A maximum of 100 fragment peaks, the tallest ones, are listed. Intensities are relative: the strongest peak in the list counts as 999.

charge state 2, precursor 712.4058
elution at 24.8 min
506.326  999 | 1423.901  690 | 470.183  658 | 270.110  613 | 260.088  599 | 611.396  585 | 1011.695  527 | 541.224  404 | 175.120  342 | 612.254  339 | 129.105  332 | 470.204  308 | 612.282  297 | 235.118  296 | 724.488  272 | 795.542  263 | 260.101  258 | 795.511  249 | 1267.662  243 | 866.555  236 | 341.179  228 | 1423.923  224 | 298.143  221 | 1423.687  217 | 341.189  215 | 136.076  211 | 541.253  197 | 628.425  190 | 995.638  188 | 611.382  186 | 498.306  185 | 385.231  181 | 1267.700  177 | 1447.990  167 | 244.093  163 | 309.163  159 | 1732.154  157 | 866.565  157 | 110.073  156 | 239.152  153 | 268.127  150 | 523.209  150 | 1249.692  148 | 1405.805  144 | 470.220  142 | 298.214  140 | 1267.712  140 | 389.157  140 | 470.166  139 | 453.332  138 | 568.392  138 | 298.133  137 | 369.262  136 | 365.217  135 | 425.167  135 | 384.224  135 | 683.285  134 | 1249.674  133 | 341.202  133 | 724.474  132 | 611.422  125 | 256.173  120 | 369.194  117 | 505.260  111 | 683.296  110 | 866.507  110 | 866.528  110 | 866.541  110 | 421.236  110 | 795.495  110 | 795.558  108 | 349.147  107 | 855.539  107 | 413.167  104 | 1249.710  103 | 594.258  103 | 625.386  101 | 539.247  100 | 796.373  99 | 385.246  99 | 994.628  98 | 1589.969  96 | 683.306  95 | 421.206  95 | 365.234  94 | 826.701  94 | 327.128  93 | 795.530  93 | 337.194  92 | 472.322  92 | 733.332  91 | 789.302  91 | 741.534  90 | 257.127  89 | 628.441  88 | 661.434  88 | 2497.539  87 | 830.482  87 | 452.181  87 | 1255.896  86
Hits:
1. [-17.0265]-QVSDGAAAILLARR - 99%
Modified residues: cyclisation to pyroglutamate on the N-terminus
Elemental formula: C61H106N20O19
Calculated monoisotopic mass: 1422.7943 Da
Precursor mass error: +1.9 ppm
Bonds covered: 8 of 13
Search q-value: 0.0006
Organism: Homo sapiens
Stretches of unproven order: Q1-S3, L10-R13
Ions assigned:
mz,ion
175.120,y1
244.093,internal-DGA
260.088,internal-SDG
298.143,b3
298.214,internal-AIL
385.231,y3-NH3
413.167,b4
452.181,b5-H2O
470.183,b5
498.306,y4-NH3
506.326,y10(2+)
523.209,b6-H2O
541.224,b6
594.258,b7-H2O
611.396,y5-NH3
612.254,b7
628.425,y5
683.296,b8
724.488,y6-NH3
795.511,y7-NH3
796.373,b9
866.555,y8-NH3
994.628,y10-NH3
1249.692,b13

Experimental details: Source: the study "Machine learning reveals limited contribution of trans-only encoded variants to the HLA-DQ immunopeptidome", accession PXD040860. Source species: Homo sapiens. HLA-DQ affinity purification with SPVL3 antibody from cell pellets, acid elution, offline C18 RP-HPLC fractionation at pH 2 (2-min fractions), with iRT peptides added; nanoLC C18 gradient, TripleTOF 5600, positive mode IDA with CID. Sample conditions: run type: fraction series; strain: IHW09090; material: HLA-homozygous B lymphoblastoid cells; medium: RPMI with 15% fetal bovine serum and sodium pyruvate; extract: HLA-DQ-bound peptides (SPVL3 antibody affinity eluate); fraction: RP-HPLC fraction 23. Enzyme field: none; sample not digested. Measurements were performed with TripleTOF 5600 as the instrument.